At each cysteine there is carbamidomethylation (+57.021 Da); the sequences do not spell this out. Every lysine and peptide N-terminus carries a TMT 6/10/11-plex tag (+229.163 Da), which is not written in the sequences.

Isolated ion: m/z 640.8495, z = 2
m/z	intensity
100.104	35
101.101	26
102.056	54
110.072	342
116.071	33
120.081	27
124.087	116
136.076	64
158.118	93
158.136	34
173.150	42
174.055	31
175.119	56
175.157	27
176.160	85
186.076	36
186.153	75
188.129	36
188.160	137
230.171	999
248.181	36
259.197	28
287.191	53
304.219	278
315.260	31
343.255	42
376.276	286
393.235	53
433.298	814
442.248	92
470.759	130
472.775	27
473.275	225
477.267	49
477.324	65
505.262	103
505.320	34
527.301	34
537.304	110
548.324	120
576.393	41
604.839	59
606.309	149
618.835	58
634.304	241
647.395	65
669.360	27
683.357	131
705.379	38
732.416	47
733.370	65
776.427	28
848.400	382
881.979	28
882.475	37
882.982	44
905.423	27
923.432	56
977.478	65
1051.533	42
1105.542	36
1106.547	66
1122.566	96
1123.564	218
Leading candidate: GW[Dioxidation]EVDGK, probability 90%
Mods: dioxidation on W2; Precursor error: +2.4 ppm; Backbone bonds with an ion: 6 of 6; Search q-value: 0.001; Protein: Starch-binding domain-containing protein 1 (Stbd1, Q8C7E7); Residues: 229-235; Taxon: Mus musculus; Order taken from the database: none
Peak identities: 102.056 is imm. E; 230.171 is whole tag; 259.197 is a1; 287.191 is b1; 376.276 is y1; 433.298 is y2; 477.267 is a2; 505.262 is b2; 548.324 is y3; 606.309 is a3; 634.304 is b3; 647.395 is y4; 705.379 is a4; 733.370 is b4; 776.427 is y5; 848.400 is b5; 905.423 is b6; 977.478 is y6-NH3

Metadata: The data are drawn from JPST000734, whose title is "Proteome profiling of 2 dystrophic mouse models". Sample from Mus musculus. Conditions of this sample: strain: C57BL/6 background; material: tibialis anterior muscle; health: mixed: healthy and Duchenne muscular dystrophy models; time: 80 weeks of age; multiplexed genotypes: wild type, mdx, mdx52 (3 mice each); fraction: IEF fraction 43. Protein cleavage by trypsin. Instrument: Q Exactive; fragmentation: HCD.